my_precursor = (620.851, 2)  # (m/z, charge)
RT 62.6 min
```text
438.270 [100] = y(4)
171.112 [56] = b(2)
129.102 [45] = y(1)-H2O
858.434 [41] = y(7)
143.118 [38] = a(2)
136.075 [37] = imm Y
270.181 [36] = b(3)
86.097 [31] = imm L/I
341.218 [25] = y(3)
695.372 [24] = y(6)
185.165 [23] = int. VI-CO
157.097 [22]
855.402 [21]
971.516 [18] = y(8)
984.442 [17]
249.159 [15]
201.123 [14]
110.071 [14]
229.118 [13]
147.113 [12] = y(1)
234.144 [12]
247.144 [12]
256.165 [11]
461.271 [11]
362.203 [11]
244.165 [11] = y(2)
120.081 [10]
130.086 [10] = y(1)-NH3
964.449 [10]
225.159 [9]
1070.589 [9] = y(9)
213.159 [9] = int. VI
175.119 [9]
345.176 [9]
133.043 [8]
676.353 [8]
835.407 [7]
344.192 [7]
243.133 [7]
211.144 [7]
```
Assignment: AVVIYQEPPPK
Confidence: 99%
PTMs: none
Formula: C59H93N13O16
Explained intensity: 66%
Backbone bonds with an ion: 8 of 10
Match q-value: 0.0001
From protein: Long-chain-fatty-acid--CoA ligase ACSBG1 (Acsbg1, Q99PU5)
Residues the ladder does not order: A1-V2, Q6-E7

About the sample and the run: Sample: Mus musculus. Sample conditions: genotype: wild type. Cleavage enzyme: trypsin. Instrument and fragmentation method: Q Exactive Plus, HCD.